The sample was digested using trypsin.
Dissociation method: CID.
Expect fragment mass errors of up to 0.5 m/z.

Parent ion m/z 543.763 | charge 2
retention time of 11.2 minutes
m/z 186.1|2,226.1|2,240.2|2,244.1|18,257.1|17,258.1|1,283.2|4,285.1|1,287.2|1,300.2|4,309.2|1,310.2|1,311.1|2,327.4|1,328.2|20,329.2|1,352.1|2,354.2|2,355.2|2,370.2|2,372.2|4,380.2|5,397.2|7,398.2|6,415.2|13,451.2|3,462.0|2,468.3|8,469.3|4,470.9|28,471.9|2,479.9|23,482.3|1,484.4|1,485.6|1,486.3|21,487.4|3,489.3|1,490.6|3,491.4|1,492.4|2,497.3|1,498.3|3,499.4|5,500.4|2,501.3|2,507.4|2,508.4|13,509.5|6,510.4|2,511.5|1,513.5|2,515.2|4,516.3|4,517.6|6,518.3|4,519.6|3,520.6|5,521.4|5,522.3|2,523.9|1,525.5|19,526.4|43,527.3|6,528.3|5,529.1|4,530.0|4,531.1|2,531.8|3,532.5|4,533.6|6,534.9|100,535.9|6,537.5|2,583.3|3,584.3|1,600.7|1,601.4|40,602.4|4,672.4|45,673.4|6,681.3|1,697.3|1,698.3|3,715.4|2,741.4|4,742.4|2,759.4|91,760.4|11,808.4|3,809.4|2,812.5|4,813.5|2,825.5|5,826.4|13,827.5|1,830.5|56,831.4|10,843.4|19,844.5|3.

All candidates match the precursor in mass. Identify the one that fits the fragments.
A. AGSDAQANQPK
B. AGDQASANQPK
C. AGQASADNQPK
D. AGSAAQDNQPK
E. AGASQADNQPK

Option: C; peptide: AGQASADNQPK. b and y ions that find a matching peak: 9 for A, 9 for B, 15 for C, 9 for D and 11 for E.

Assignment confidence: near certain
Assignments: 534.9 (precursor-18^2+); 759.4 (y7); 830.5 (y8); 672.4 (y6); 601.4 (y5); 470.9 (y9-18^2+); 479.9 (y9^2+); 486.3 (y4 or b6); 328.2 (b4); 843.4 (b9); 244.1 (y2); 257.1 (b3); 508.4 (y10^2+); 826.4 (b9-17); 415.2 (b5); 760.4 (y7 13C); 831.4 (y8 13C); 468.3 (b6-18 or y4-18); 397.2 (b5-18); 673.4 (y6 13C); 825.5 (b9-18); 602.4 (y5 13C); 300.2 (a4); 372.2 (y3); 812.5 (y8-18); 741.4 (y7-18); 698.3 (b8-17); 844.5 (b9 13C); 311.1 (b4-17); 827.5 (b9-17 13C)